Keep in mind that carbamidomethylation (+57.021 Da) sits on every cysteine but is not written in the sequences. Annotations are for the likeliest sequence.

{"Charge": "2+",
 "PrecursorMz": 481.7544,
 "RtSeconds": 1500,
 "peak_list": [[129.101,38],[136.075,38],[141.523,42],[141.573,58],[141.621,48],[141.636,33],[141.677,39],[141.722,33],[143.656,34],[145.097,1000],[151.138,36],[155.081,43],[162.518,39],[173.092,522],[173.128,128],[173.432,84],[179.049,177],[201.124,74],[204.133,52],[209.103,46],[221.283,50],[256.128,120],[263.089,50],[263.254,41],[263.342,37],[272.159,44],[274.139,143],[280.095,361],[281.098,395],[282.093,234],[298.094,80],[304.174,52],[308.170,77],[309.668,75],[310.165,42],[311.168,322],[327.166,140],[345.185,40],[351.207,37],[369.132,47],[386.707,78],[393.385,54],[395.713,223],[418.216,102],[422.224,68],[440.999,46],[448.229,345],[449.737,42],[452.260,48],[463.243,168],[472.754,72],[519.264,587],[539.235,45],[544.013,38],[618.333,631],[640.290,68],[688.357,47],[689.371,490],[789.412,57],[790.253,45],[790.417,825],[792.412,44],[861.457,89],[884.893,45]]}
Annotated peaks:
145.097	a2
790.417	y7
618.333	y5
519.264	y4
173.092	b2
689.371	y6
448.229	y3
311.168	y2
395.713	y7^2+
274.139	b3
327.166	b4-H2O
256.128	b3-H2O
861.457	y8
298.094	internal HC
386.707	y7-H2O^2+
308.170	internal VAH
309.668	y5^2+
472.754	parent-H2O^2+
422.224	y8-H2O^2+
369.132	internal AHC
209.103	internal AH
272.159	internal TAV
155.081	b2-H2O
345.185	y6^2+
151.138	y1
Candidates:
* TATAVAHCK(+4): very high
Chemical formula: C39H63[2H]4N13O13S; Monoisotopic mass: 961.4953 Da; Error: -1.1 ppm; Bond coverage: 8 of 8; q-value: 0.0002; Source protein: Small ribosomal subunit protein uS9 (RPS16, P62249); Taxon: Homo sapiens; Order taken from the database: none

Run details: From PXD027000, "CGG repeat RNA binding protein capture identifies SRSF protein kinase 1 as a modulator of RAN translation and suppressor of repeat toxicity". Organism of origin: Homo sapiens. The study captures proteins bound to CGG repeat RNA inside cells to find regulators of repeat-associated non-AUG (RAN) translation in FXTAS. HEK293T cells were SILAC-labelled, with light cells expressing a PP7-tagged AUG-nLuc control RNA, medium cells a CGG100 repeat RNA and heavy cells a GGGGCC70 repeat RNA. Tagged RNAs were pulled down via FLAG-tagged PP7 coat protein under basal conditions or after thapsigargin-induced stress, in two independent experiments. Sample conditions: strain: HEK293T; material: cells; extract: FLAG pull-down of PP7-tagged RNA. The digesting enzyme was trypsin. The spectra come from Orbitrap Fusion, and fragmentation was by HCD.